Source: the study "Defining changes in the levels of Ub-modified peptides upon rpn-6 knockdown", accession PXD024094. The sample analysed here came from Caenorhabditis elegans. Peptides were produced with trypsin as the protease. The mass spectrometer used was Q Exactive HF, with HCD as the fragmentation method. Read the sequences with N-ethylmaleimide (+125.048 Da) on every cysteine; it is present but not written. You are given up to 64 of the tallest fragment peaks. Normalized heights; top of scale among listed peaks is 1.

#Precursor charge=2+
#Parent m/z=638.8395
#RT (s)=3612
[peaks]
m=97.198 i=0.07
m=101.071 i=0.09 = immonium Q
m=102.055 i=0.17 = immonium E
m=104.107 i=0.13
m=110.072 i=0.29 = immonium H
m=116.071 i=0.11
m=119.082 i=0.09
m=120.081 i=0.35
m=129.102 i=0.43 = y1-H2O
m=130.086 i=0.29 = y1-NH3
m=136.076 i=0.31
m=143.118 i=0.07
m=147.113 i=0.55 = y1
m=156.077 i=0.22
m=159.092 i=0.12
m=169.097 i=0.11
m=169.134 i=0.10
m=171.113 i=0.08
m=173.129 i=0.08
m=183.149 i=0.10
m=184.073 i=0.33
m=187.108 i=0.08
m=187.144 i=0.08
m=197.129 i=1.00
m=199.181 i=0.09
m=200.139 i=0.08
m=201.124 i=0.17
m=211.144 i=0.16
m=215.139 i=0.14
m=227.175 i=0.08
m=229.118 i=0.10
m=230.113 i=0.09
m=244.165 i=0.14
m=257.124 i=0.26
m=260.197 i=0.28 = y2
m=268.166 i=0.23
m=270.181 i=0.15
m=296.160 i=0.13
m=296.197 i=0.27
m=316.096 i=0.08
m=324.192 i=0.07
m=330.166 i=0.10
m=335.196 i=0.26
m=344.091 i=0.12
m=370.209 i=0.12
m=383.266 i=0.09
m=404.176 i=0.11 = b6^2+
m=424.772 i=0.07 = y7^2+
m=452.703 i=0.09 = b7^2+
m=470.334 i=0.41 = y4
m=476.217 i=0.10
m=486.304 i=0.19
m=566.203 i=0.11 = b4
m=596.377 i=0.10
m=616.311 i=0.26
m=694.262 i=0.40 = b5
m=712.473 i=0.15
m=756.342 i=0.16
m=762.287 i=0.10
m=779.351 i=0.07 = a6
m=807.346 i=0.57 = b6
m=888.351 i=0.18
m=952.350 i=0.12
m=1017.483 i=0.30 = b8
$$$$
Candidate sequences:
1. CAEHQIPLIK: 0.99
Modifications: only the fixed ones; Molecular formula: C57H93N15O16S; Calculated monoisotopic mass: 1275.6645 Da; Matched intensity: 35%; Bond coverage: 7 of 9; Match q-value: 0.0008; From protein: Small ribosomal subunit protein eS12 (rps-12, P49196); Organism: Caenorhabditis elegans; Measured neutral mass: 1275.664 Da; Peptide ends: one end was not made by the enzyme; Residues whose order the peaks leave open: C1-E3